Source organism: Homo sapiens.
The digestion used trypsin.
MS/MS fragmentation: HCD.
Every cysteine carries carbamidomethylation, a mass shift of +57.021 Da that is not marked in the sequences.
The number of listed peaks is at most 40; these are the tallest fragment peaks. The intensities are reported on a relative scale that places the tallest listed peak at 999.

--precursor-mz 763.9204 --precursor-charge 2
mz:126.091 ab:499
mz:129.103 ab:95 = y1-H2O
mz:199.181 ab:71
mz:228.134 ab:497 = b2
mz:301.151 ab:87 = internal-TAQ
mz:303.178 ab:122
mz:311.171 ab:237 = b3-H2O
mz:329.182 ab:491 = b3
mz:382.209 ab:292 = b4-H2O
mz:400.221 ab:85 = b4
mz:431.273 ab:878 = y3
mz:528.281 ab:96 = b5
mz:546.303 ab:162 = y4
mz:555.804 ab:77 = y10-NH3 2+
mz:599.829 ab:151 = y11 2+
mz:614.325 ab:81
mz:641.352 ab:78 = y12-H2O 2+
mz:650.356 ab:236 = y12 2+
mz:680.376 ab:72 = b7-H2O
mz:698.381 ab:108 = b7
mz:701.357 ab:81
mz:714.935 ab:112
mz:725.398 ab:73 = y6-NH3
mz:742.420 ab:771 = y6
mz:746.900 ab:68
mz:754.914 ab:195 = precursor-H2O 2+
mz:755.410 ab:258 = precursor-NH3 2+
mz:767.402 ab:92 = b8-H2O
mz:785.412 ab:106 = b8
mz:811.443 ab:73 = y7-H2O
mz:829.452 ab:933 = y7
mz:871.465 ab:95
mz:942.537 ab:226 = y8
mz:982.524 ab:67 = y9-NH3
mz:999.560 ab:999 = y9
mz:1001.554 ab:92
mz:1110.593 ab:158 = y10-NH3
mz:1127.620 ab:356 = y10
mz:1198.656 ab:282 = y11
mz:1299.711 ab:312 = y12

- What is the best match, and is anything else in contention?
  (+42.01)-GKTAQGLSPVDQRK, probability 0.99

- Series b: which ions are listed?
  b2, b3, b4, b5, b7 and b8.